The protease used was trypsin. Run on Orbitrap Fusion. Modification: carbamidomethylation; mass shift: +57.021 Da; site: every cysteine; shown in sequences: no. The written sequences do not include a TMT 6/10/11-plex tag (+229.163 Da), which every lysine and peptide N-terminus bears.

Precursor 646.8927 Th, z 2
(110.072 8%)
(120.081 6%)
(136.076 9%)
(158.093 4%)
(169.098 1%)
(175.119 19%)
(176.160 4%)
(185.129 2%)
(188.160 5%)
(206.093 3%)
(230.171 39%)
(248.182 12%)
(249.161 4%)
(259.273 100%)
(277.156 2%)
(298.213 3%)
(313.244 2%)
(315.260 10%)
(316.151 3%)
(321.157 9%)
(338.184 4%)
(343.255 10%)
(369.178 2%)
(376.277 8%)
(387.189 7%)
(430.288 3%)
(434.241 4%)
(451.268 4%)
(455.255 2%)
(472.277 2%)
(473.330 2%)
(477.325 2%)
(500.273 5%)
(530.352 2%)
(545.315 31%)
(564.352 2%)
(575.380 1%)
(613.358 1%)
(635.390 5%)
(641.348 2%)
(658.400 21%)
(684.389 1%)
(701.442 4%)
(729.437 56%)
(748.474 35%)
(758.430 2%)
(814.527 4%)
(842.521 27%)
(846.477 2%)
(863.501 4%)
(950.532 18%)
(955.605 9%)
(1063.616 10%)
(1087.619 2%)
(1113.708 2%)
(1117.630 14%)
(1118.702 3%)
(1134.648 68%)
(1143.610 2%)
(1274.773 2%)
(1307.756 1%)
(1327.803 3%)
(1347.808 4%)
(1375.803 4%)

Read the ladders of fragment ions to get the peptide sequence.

For the precursor at m/z 646.8927 in charge state 2+, the neutral mass is 1291.771 Da.

In the y series, reading runs from the C-terminus and begins at water plus a proton (19.018):
y1 175.119: +156.101 = R
y2 338.184: +163.065 = Y
y3 451.268: +113.084 = L/I
y4 564.352: +113.084 = L/I
y5 635.390: +71.038 = A
y6 748.474: +113.084 = L/I
y7 863.501: +115.027 = D
y8 950.532: +87.031 = S
MH+ exceeds the last y ion by 342.25, corresponding to L/I with the terminal +229.16

b series, N-terminal end first, starting from the mass of a proton (1.007):
b1 343.255: +342.248 = L/I with the terminal +229.16
b2 430.288: +87.033 = S
b3 545.315: +115.027 = D
b4 658.400: +113.085 = L/I
b5 729.437: +71.037 = A
b6 842.521: +113.084 = L/I
b7 955.605: +113.084 = L/I
Final b -> MH+ less water: 319.16 = possibly R + Y (order not shown)

Match: LSDIAILYR, calculated mass 1291.770 Da. The ladders do not distinguish L from I.

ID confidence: 99%
Ions assigned: y1 175.119, y2 338.184, y3 451.268, y4 564.352, y5 635.390, y6 748.474, y7 863.501, y8 950.532, b1 343.255, b2 430.288, b3 545.315, b4 658.400, b5 729.437, b6 842.521, b7 955.605, y1-NH3 158.093, y2-NH3 321.157, y3-NH3 434.241, y7-NH3 846.477, a1 315.260, a5 701.442, a6 814.527, int IA 185.129, int LY-CO 249.161, int LY 277.156, int IAI 298.213, int SDI 316.151, int SDIA 387.189, imm. Y 136.076, intact tag 230.171